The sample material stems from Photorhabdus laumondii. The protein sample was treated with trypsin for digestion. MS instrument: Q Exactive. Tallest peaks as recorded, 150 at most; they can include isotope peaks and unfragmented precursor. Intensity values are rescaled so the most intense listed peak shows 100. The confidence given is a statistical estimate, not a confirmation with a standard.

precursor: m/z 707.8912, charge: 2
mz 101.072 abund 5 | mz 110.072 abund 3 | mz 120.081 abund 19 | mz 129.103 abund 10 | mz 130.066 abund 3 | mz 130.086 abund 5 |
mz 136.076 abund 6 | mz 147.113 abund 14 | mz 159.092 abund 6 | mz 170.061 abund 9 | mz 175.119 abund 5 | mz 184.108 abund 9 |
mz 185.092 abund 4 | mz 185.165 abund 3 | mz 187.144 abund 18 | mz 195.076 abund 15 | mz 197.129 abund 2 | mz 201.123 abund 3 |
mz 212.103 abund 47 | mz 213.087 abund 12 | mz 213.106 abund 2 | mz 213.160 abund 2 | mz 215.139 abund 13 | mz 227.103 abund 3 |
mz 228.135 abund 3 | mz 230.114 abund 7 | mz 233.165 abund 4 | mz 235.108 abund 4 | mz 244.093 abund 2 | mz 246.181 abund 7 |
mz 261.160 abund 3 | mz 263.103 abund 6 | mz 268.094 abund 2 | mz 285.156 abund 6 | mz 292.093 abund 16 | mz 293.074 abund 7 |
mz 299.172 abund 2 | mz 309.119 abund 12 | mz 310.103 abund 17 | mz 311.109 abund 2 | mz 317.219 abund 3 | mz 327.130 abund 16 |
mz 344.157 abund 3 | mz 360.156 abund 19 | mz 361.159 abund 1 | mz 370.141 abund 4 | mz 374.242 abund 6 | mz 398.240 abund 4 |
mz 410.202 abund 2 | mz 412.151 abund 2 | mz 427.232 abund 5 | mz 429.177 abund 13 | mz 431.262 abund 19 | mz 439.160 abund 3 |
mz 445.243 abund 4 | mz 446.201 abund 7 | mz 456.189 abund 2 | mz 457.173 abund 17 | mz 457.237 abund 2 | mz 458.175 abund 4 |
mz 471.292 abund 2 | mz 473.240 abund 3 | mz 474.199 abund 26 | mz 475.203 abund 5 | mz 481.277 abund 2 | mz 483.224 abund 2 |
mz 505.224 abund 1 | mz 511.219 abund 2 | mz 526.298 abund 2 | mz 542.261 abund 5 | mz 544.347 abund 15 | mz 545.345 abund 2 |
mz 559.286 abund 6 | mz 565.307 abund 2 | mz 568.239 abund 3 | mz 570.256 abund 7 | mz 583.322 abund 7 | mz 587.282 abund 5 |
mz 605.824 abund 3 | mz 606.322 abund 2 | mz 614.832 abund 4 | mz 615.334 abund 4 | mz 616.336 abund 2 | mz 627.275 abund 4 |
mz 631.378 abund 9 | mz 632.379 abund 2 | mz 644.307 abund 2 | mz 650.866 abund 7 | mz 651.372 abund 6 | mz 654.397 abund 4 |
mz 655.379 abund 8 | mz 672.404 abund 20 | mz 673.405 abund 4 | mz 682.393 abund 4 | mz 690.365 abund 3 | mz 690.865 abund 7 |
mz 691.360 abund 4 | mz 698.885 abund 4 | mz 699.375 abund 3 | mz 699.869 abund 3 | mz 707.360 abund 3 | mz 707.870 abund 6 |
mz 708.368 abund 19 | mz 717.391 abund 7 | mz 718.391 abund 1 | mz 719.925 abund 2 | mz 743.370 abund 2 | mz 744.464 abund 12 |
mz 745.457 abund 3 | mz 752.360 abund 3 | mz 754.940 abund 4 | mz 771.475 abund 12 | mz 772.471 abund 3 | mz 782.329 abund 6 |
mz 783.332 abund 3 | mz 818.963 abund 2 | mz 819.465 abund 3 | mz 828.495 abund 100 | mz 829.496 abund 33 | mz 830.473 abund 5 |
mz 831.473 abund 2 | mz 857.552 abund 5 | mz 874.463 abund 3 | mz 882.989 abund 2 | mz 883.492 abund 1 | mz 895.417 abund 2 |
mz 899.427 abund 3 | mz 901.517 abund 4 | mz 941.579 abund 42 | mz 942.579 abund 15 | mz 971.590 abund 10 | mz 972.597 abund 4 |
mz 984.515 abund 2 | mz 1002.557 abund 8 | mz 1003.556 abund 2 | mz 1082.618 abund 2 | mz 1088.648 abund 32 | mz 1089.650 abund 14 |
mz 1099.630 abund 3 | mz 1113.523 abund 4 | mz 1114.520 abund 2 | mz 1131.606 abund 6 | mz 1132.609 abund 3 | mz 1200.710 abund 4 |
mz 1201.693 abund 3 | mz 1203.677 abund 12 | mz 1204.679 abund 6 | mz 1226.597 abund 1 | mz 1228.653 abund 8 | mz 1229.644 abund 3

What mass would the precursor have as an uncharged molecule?
Neutral mass = 2 × (m/z − 1.00728) = 1413.768 Da.

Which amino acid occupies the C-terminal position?
It is lysine (K).

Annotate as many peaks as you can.
828.495 y9, 212.103 b2, 941.579 y10, 829.496 y9 iso1, 1088.648 y11, 474.199 b4, 672.404 y7, 431.262 y5, 120.081 imm(F), 360.156 internal PDF, 310.103 b3-NH3, 457.173 b4-NH3, 327.130 b3, 195.076 b2-NH3, 544.347 y6, 942.579 y10 iso1, 147.113 y1, 1089.650 y11 iso1, 1203.677 y12, 309.119 b3-H2O, 213.087 internal PD, 771.475 y8, 129.103 y1-H2O, 184.108 a2, 655.379 y7-NH3, 246.181 y2, 650.866 y13^2+, 446.201 a4, 570.256 b5-NH3, 263.103 internal DF, 374.242 y4, 285.156 internal GVQ, 559.286 a5, 1204.679 y12 iso1, 651.372 y13^2+ iso1, 130.086 y1-NH3, 587.282 b5, 475.203 b4 iso1, 101.072 imm(Q), 233.165 internal FI-CO, 458.175 b4-NH3 iso1, 235.108 internal DF-CO, 673.405 y7 iso1, 398.240 internal IGVQ, 698.885 precursor-H2O^2+, 185.092 internal PD-CO, 627.275 b6-NH3, 699.375 precursor-NH3^2+, 772.471 y8 iso1, 228.135 internal VQ, 473.240 internal PDFI, 317.219 y3, 261.160 internal FI, 699.869 precursor-NH3^2+ iso1, 545.345 y6 iso1, 456.189 b4-H2O, 213.106 b2 iso1, 299.172 internal QLG, 984.515 b9, 644.307 b6, 743.370 b7, 471.292 y10^2+, 311.109 b3-NH3 iso1, 361.159 internal PDF iso1

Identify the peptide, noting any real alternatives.
  NPDFIGVQLGGAVK (confidence 0.99)
Further peaks fit a co-eluting peptide: TLTQNILGNTLVK/2 at m/z 707.92, with 215.139 b2, 631.378 y6, 744.464 y7, 857.552 y8, 971.590 y9, 1200.710 y11